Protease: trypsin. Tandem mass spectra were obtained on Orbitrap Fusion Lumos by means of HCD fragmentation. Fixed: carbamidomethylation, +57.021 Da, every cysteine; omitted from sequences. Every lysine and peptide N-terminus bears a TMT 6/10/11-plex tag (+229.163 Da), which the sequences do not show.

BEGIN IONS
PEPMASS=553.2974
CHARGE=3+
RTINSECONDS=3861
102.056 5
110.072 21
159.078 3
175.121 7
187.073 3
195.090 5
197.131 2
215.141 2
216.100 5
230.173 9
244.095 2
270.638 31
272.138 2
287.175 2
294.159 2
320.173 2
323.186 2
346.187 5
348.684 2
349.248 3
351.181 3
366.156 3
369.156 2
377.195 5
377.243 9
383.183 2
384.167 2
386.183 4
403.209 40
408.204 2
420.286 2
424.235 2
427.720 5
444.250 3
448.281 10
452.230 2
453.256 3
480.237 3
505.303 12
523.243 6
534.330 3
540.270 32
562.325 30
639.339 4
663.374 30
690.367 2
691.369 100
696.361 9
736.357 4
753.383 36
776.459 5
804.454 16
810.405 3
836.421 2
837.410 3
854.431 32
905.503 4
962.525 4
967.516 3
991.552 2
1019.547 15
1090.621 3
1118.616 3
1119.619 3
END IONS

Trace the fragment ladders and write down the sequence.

The precursor has m/z 553.2974 and charge 3+, which gives a neutral mass of 1656.870 Da.

y-ion ladder, read starting at the C-terminus, from H2O plus a proton (19.018):
y1 175.121: +156.103 = R
y3 346.187: +171.066 = possibly G + N
y4 403.209: +57.022 = G
y5 540.270: +137.061 = H
y6 639.339: +99.069 = V
y7 696.361: +57.022 = G
y8 753.383: +57.022 = G
y9 854.431: +101.048 = T
y10 967.516: +113.085 = L/I
Spacing between the final y ion and MH+: 690.36 = a gap, not read here

b series read N-terminus first; origin at a proton (1.007):
b1 377.243: +376.236 = F with the terminal +229.16
b2 448.281: +71.038 = A
b3 505.303: +57.022 = G
b4 562.325: +57.022 = G
b5 691.369: +129.044 = E
b6 804.454: +113.085 = L/I
b7 905.503: +101.049 = T
b8 962.525: +57.022 = G
b9 1019.547: +57.022 = G
b10 1118.616: +99.069 = V

Combined: FAGGELTGGVHG<gap 171.066>R. These steps give only the mass of each gap. Read L as L or I.

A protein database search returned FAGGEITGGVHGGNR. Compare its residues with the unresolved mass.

171.066 Da is GN, whose residues add up to 171.064.
Its calculated mass is 1656.854 Da, and the precursor gives 1656.870.

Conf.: 99%
Assigned peaks: 175.121 y1; 346.187 y3; 403.209 y4; 540.270 y5; 270.638 y5^2; 639.339 y6; 320.173 y6^2; 696.361 y7; 348.684 y7^2; 753.383 y8; 377.195 y8^2; 854.431 y9; 427.720 y9^2; 967.516 y10; 377.243 b1; 448.281 b2; 505.303 b3; 562.325 b4; 691.369 b5; 804.454 b6; 905.503 b7; 962.525 b8; 1019.547 b9; 1118.616 b10; 272.138 y2-NH3; 386.183 y4-NH3; 523.243 y5-NH3; 736.357 y8-NH3; 836.421 y9-H2O; 837.410 y9-NH3; 349.248 a1; 420.286 a2; 534.330 a4; 663.374 a5; 776.459 a6; 991.552 a9; 1090.621 a10; 159.078 internal-TG; 187.073 internal-GE; 195.090 internal-HG; 197.131 internal-IT-H2O; 215.141 internal-IT; 216.100 internal-TGG; 244.095 internal-GGE; 294.159 internal-GVH; 351.181 internal-GGVH; 366.156 internal-HGGN; 102.056 E immonium; 110.072 H immonium; 230.173 tag ion; 1119.619 b10 M+1